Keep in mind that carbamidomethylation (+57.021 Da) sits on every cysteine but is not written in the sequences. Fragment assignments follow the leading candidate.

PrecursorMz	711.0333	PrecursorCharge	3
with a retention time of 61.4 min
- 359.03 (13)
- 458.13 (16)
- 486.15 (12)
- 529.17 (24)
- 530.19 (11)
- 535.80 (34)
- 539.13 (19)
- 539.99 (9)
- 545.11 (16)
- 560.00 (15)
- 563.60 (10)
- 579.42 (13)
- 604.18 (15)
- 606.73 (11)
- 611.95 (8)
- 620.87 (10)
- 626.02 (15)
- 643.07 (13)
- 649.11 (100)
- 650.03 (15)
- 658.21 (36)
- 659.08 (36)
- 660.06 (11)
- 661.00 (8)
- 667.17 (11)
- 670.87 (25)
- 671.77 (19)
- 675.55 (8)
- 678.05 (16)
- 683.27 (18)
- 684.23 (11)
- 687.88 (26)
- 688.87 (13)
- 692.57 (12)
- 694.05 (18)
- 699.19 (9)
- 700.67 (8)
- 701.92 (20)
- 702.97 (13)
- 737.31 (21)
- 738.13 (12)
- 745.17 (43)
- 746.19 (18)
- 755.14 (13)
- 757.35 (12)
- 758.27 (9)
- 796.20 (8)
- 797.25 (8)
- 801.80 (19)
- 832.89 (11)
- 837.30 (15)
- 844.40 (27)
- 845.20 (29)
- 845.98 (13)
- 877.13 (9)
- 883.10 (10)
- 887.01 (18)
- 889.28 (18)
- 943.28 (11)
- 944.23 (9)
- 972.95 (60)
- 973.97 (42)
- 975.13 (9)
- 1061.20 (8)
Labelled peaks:
- y3, 359.03
- y4, 458.13
- y5, 529.17
- y5 iso1, 530.19
- y10²⁺, 535.80
- y11²⁺, 579.42
- y17³⁺, 649.11
- y6, 658.21
- b12²⁺, 687.88
- b13²⁺, 737.31
- y7, 757.35
- b14²⁺, 801.80
- b15²⁺, 837.30
- b16²⁺, 887.01
- b17²⁺, 943.28
- y17²⁺, 972.95
Rank 1: VSPNYHLYSPSEVEAVIAR - 99%
Modifications: none
Chemical formula: C96H147N25O30
Explained intensity: 37%
Bonds covered: 9 of 18
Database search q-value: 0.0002
Order not shown by the fragments: V1-S2, P3-Y8, P10-E12, A18-R19

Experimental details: enzyme=trypsin. Note that fragmentation was by CID. Low-resolution MS/MS; allow 0.5 m/z on fragment masses.